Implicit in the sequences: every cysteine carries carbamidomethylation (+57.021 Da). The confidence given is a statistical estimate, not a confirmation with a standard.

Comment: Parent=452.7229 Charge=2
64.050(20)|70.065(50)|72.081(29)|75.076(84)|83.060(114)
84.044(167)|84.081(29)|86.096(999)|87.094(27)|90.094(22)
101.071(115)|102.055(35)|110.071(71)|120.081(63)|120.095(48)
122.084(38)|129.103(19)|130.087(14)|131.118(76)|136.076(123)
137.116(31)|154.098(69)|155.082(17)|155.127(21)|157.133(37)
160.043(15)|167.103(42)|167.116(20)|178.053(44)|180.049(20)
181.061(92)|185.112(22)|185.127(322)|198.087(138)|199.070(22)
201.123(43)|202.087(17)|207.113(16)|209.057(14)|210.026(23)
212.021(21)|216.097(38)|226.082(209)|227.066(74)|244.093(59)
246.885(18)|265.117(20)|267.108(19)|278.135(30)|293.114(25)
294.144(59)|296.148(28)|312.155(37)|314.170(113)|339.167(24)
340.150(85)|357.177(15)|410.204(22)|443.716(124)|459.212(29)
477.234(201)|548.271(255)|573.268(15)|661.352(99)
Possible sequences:
1. QDLAYER(+10), near certain, 99%
PTMs: a heavy SILAC label on R7
Chemical formula: C32[13C]6H59N7[15N]4O14
Monoisotopic mass: 903.4326 Da
Mass error: -1.5 ppm
Explained intensity: 66%
Bond coverage: 5 of 6
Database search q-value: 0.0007
Species: Homo sapiens
Measured neutral mass: 903.431 Da
Residues whose order the peaks leave open: Q1-D2
Peaks accounted for:
mz,ion
84.044,imm. E-H2O
86.096,imm. L/I
101.071,a1
102.055,imm. E
136.076,imm. Y
167.116,y1-H2O
185.127,y1
216.097,a2
226.082,b2-H2O
227.066,b2-NH3
244.093,b2
265.117,internal-YE-CO
293.114,internal-YE
314.170,y2
339.167,b3-H2O
340.150,b3-NH3
357.177,b3
410.204,b4-H2O
443.716,precursor-H2O++
477.234,y3
548.271,y4
573.268,b5-H2O
661.352,y5

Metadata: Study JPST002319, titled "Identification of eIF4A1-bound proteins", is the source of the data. Taxonomy: Homo sapiens. The sample: strain: HEK293; material: cells; extract: streptavidin pulldown; silac mix: light naive cells vs heavy SBP-tagged eIF4A1-expressing cells. Proteolysis was carried out with trypsin. Recorded on Q Exactive.